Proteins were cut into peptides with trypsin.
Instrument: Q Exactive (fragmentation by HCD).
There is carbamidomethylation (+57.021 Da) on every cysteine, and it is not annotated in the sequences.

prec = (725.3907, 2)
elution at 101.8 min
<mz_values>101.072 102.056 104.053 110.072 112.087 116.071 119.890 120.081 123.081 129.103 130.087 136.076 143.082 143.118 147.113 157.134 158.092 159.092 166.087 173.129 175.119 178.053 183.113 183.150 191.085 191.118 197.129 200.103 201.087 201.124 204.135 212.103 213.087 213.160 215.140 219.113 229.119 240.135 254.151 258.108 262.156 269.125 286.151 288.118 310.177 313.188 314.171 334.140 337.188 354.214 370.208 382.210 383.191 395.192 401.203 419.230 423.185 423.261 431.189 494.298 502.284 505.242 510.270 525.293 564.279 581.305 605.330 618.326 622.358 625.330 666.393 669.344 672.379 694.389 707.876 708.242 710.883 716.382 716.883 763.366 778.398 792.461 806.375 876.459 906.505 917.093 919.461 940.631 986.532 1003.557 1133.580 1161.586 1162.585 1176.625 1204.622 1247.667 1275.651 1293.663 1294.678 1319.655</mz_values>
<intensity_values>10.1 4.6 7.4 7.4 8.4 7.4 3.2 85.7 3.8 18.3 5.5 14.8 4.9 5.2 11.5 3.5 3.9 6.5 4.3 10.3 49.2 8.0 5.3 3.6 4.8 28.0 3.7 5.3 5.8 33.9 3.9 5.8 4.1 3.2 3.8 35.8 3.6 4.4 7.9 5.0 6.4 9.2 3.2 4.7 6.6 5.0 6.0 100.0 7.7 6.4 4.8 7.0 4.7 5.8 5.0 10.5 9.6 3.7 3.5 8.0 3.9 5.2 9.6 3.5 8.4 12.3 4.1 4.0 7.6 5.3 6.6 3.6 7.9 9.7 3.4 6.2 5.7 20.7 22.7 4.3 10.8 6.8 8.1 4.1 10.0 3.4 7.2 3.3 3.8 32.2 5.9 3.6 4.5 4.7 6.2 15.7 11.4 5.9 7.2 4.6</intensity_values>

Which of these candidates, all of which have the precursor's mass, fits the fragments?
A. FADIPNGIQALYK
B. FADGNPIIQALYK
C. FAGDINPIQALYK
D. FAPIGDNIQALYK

A; FADIPNGIQALYK.

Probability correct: 0.99
Annotated peaks: {"147.113": "y1", "310.177": "y2", "423.261": "y3", "494.298": "y4", "622.358": "y5", "792.461": "y7", "906.505": "y8", "1003.557": "y9", "502.284": "y9^2", "219.113": "b2", "334.140": "b3", "129.103": "y1-H2O", "130.087": "y1-NH3", "605.330": "y5-NH3", "986.532": "y9-NH3", "191.118": "a2", "716.382": "p-H2O^2", "716.883": "p-NH3^2", "200.103": "internal-QA", "201.124": "internal-DI-CO", "212.103": "internal-PN", "229.119": "internal-DI", "269.125": "internal-PNG", "313.188": "internal-IQA", "370.208": "internal-GIQA", "382.210": "internal-IPNG", "510.270": "internal-PNGIQ", "581.305": "internal-PNGIQA", "101.072": "Q immonium", "120.081": "F immonium", "136.076": "Y immonium"}